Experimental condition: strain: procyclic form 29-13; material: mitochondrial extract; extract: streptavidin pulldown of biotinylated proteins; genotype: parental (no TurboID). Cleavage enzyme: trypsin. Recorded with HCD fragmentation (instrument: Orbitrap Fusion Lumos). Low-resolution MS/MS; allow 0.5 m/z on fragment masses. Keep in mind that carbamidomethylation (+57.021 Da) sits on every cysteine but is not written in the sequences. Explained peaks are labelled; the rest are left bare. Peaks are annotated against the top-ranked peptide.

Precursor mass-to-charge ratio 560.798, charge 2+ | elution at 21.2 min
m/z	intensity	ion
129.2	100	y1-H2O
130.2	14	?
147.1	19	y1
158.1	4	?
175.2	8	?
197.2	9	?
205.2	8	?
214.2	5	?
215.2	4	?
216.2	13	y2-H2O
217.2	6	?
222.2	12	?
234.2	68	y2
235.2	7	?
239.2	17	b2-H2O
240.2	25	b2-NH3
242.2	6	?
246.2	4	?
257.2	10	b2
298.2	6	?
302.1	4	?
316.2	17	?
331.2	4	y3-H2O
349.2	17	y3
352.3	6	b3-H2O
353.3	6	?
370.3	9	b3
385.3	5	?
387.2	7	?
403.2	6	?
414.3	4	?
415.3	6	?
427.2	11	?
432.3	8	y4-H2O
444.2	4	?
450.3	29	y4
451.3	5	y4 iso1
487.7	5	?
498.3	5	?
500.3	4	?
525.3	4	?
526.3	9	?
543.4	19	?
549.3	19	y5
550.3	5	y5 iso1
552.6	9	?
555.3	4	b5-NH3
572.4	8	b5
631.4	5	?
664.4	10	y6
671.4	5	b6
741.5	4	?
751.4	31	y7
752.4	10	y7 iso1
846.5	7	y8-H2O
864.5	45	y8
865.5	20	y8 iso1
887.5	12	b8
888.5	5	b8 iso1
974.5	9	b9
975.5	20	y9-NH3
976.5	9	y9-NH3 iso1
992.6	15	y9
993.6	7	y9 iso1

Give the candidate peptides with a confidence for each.
KQLSDVTDSK
P(correct): 99%